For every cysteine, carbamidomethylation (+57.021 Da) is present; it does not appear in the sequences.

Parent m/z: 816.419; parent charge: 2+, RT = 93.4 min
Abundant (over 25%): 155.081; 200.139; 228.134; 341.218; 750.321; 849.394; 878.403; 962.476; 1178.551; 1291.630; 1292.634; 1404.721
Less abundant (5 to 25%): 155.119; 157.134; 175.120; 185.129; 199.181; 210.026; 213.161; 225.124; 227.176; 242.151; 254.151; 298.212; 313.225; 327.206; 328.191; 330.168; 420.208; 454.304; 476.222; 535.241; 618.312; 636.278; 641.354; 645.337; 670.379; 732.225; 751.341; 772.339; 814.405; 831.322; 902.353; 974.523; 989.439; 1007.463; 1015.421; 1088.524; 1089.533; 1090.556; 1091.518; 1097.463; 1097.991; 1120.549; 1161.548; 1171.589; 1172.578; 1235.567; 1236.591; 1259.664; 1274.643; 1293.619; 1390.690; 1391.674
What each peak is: y4 at 420.21 | y6 at 636.28 | y7 at 750.32 | y8 at 849.39 | y9 at 962.48 | y10 at 1091.52 | y11 at 1178.55 | y12 at 1291.63 | y13 at 1404.72 | b2 at 228.13 | b3 at 341.22 | b4 at 454.30 | b6 at 670.38 | a2 at 200.14 | a3 at 313.23 | int IL-CO at 199.18 | int IV at 213.16 | int IL at 227.18 | int LSE at 330.17 | y12 isotope at 1292.63
Candidate peptides:
1) NILLSEIVNTDSGEK, strong, 90%
Mods: none; Chemical formula: C69H118N18O27; Monoisotopic mass: 1630.8414 Da; Matched intensity: 57%; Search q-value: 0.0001; Residues the ladder does not order: N1-I2, T10-D11, S12-K15

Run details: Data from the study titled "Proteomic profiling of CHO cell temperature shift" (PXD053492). organism=Cricetulus griseus. The sample: strain: CHO-K1 (monoclonal antibody producing); material: cells; medium: SFM-II; treatment: 37 °C (no shift). The protease here was trypsin. The peptide ions were fragmented by HCD; the mass spectrometer was Orbitrap Eclipse.